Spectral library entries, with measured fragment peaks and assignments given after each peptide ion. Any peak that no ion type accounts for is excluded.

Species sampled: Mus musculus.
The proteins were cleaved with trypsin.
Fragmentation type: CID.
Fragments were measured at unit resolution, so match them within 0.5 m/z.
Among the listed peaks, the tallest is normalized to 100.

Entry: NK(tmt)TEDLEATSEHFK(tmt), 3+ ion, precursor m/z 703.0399
376.30	52	y1
515.98	36	y7-H2O(2+)
523.44	100	y2
524.74	58	y7(2+)
616.35	38	b9(2+)
645.86	75	y9(2+)
660.42	82	y3
697.32	98	precursor-H2O(3+)
789.61	61	y4
792.98	37	b12(2+)
817.55	76	b5
857.40	31	b13-H2O(2+)
866.42	63	b13(2+)
876.52	71	y5
977.46	36	y6
1059.60	49	b7
1447.77	35	b11
Certainty: near certain

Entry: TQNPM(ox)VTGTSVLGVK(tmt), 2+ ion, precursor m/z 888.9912
376.23	45	y1
532.37	20	y3
645.41	31	y4
687.42	14	b6
717.51	100	y12(2+)
774.52	40	y13(2+)
788.37	13	b7
813.55	16	y6-H2O
831.52	16	y6
880.20	88	precursor-H2O(2+)
880.94	20	precursor-NH3(2+)
989.60	40	y8
1090.75	59	y9
1132.59	18	b11
1245.62	23	b12
1401.77	38	b14
1433.93	32	y12
Certainty: near certain

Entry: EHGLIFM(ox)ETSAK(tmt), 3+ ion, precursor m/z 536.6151
318.21	10	y4(2+)
376.30	100	y1
419.28	9	b4-H2O
422.70	6	b7(2+)
447.38	87	y2
456.27	10	y6(2+)
487.27	19	b8(2+)
528.66	29	b9-H2O(2+)
530.70	98	precursor-H2O(3+)
534.46	6	y3
550.21	14	b5
572.34	60	b10-H2O(2+)
581.29	70	b10(2+)
607.82	52	b11-H2O(2+)
616.88	49	b11(2+)
635.42	7	y4
697.43	8	b6
764.42	8	y5
973.51	10	b8
Certainty: near certain

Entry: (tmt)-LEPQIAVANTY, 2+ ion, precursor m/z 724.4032
450.22	5	y4-H2O
468.27	7	y4
472.36	6	b2
551.36	4	b3-H2O
567.28	4	y5
620.44	3	y6-H2O
638.35	3	y6
680.44	4	b4-NH3
715.56	100	precursor-H2O(2+)
810.63	5	b5
881.58	6	b6
976.57	6	y9
980.60	26	b7
1051.69	8	b8
1105.62	4	y10
1165.72	4	b9
Certainty: near certain

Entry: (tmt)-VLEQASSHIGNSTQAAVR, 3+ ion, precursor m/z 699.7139
541.58	91	b8(2+)
571.40	9	b3
577.67	14	y11(2+)
598.11	63	b9(2+)
620.98	7	y12(2+)
626.69	22	b10(2+)
664.54	8	y13(2+)
732.48	12	y7
770.49	7	b5
841.83	8	b14(2+)
846.51	11	y8
857.52	12	b6
886.44	8	y9-NH3
903.54	100	y9
926.57	18	b7-H2O
944.54	23	b7
945.52	18	b7 iso1
1016.63	25	y10
Certainty: near certain

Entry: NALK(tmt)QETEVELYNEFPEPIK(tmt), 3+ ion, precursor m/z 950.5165
480.32	5	y6(2+)
586.52	18	y3
742.99	8	b11(2+)
812.55	96	y5
813.52	5	y5 iso1
824.48	11	b12(2+)
881.55	6	b13(2+)
918.60	6	y13(2+)
941.64	5	y6-H2O
959.64	12	y6
1010.90	47	b15-H2O(2+)
1019.60	100	b15(2+)
1088.71	6	y7
1132.62	26	b17(2+)
1202.77	7	y8
1228.88	4	b19-H2O(2+)
1237.70	19	b19(2+)
1242.75	3	b9
1365.73	3	y9
1371.80	4	b10
1484.93	4	b11
1647.93	4	b12
Certainty: near certain